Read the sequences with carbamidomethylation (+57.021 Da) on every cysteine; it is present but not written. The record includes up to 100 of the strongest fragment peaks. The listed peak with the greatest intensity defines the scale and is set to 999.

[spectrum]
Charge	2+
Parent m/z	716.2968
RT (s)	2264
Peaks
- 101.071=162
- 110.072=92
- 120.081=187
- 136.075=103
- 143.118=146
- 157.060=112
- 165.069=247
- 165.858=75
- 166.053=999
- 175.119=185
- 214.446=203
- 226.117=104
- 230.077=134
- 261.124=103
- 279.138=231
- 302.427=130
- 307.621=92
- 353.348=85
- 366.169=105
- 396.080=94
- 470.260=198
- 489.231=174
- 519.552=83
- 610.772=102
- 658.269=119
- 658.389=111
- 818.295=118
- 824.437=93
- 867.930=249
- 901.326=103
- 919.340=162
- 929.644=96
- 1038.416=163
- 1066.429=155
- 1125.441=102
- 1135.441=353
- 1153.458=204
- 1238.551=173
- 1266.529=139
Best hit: RQEEDCTFSIM(+15.99)
Confidence: almost certain
Other candidates: none
PTMs: oxidation on M11
Molecular formula: C57H90N16O23S2
Error: -1.1 ppm
Protein: Complement component C6 (C6, P13671)
Residues the ladder does not order: R1-D5, C6-F8
Peaks accounted for:
- imm. Q, 101.07
- imm. F, 120.08
- y1, 166.05
- y2, 279.14
- y3, 366.17
- b5, 658.27
- b8, 1066.43
- b9-H2O, 1135.44
- b9, 1153.46
- a10, 1238.55
- b10, 1266.53

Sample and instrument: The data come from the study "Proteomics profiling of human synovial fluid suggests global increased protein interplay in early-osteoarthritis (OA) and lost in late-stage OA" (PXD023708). The sample was prepared from Homo sapiens. The proteins were cleaved with trypsin. Run on Q Exactive HF-X, fragmented with HCD.